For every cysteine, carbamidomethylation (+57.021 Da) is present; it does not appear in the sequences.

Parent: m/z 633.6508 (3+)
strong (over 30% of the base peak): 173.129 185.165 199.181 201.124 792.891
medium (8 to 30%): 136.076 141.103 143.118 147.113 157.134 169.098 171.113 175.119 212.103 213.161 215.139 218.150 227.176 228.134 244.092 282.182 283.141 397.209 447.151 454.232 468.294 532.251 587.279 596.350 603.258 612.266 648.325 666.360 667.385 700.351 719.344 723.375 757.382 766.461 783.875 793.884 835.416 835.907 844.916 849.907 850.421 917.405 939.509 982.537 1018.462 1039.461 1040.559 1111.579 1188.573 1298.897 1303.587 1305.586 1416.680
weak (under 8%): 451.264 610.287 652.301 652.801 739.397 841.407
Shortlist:
* SLNPALDGLTCGLTSHDK - 0.99
Intensity explained: 41% | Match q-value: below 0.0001 | Species: Mus musculus | Precursor neutral mass: 1897.931 Da
Peaks accounted for:
- 147.113: y1 +K
- 587.279: y5
- 700.351: y6 +L
- 757.382: y7 +G
- 917.405: y8 +C
- 1018.462: y9 +T
- 1188.573: y11 +GL
- 1303.587: y12 +D
- 652.301: y12 2+
- 1416.680: y13 +L
- 792.891: y15 2+ +PA
- 849.907: y16 2+ +N
- 201.124: b2 +SL
- 596.350: b6
- 982.537: b10
- 783.875: y15-H2O 2+
- 841.407: y16-NH3 2+
- 173.129: a2
- 282.182: int(PAL)
- 283.141: int(NPA)
- 397.209: int(PALD)
- 454.232: int(PALDG)
- 652.801: y12 2+ isotope
Another precursor seems to contribute: LVQDYGLESEVAQHLAK, 3+, precursor 634.00. Ions: b2 213.161, y2 218.150, y4 468.294, y6 667.385, y7 766.461, y10 1111.579

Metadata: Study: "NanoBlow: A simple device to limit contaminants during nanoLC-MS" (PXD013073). Sample: Mus musculus. Conditions of this sample: material: brain tryptic digest; dose: 100 ng peptide injected. Cleaved with trypsin. Instrument: Q Exactive; fragmentation: HCD.